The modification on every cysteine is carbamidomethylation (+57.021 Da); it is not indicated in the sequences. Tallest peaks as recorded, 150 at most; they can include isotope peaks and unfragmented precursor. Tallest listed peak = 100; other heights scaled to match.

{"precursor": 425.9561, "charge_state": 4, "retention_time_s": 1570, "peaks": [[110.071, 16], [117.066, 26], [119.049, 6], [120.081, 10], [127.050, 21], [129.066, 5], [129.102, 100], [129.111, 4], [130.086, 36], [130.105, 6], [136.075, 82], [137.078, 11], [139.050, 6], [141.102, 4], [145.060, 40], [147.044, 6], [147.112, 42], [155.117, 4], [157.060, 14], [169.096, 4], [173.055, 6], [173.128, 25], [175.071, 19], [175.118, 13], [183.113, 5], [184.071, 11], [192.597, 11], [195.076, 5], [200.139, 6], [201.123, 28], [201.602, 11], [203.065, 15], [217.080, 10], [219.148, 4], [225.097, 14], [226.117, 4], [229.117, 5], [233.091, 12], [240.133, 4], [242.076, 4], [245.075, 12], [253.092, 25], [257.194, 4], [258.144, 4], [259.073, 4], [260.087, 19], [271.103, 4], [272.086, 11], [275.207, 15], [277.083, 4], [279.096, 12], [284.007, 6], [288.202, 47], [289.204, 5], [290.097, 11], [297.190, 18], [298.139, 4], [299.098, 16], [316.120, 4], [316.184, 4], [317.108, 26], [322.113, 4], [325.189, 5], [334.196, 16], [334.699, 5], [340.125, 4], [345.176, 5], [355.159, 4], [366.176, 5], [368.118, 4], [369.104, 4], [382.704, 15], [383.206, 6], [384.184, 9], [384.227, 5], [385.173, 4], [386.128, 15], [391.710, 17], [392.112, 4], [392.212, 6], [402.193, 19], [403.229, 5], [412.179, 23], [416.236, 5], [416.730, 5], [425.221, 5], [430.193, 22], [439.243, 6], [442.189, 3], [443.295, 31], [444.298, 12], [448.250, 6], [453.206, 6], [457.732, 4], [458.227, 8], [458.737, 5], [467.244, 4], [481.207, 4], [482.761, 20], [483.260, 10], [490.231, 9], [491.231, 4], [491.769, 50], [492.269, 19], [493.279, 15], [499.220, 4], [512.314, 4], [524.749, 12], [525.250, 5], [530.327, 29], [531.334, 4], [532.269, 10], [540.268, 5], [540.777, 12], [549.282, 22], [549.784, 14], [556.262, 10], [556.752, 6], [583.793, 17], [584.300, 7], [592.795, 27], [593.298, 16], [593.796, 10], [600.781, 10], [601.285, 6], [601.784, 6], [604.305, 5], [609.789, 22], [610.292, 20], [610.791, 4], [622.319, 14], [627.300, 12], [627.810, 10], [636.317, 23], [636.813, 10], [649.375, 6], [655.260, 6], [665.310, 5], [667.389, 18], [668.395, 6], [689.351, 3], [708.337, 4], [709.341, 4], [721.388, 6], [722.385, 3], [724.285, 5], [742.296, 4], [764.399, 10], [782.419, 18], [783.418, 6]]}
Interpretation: GSGDISSDSIDHSPAKK
Confidence in the match: 99%
Runners-up: none in contention
Modified residues: none
Protein's organism: Homo sapiens
Annotation: 147.11: y1, 275.21: y2, 443.30: y4, 530.33: y5, 667.39: y6, 334.20: y6(2+), 782.42: y7, 391.71: y7(2+), 448.25: y8(2+), 491.77: y9(2+), 549.28: y10(2+), 592.80: y11(2+), 636.32: y12(2+), 145.06: b2, 317.11: b4, 430.19: b5, 129.10: y1-H2O, 130.09: y1-NH3, 257.19: y2-H2O, 512.31: y5-H2O, 649.38: y6-H2O, 325.19: y6-H2O(2+), 764.40: y7-H2O, 382.70: y7-H2O(2+), 439.24: y8-H2O(2+), 482.76: y9-H2O(2+), 540.27: y10-H2O(2+), 583.79: y11-H2O(2+), 627.30: y12-H2O(2+), 127.05: b2-H2O, 184.07: b3-H2O, 299.10: b4-H2O, 412.18: b5-H2O, 499.22: b6-H2O, 117.07: a2, 141.10: int(PA-CO), 157.06: int(SS-H2O), 169.10: int(PA), 173.06: int(GD), 173.13: int(IS-CO), 175.07: int(SS), 183.11: int(IS-H2O), 200.14: int(AK), 201.12: int(IS), 203.07: int(SD), 225.10: int(HS), 229.12: int(DI), 242.08: int(SGD-H2O), 253.09: int(DH), 260.09: int(SGD), 272.09: int(SSD-H2O), 290.10: int(SSD), 297.19: int(PAK), 322.11: int(DHS-H2O), 340.13: int(DHS), 366.18: int(IDH), 453.21: int(SIDH), 110.07: Imm-H, 130.11: y1-H2O iso1, 334.70: y6(2+) iso1, 383.21: y7-H2O(2+) iso1, 392.21: y7(2+) iso1, 444.30: y4 iso1, 483.26: y9-H2O(2+) iso1, 492.27: y9(2+) iso1, 531.33: y5 iso1, 549.78: y10(2+) iso1, 593.30: y11(2+) iso1, 593.80: y11(2+) iso2, 636.81: y12(2+) iso1, 668.40: y6 iso1, 783.42: y7 iso1

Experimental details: Taxonomy: Homo sapiens. Enzymatic digestion was performed using trypsin. The experiment used HCD for fragmentation.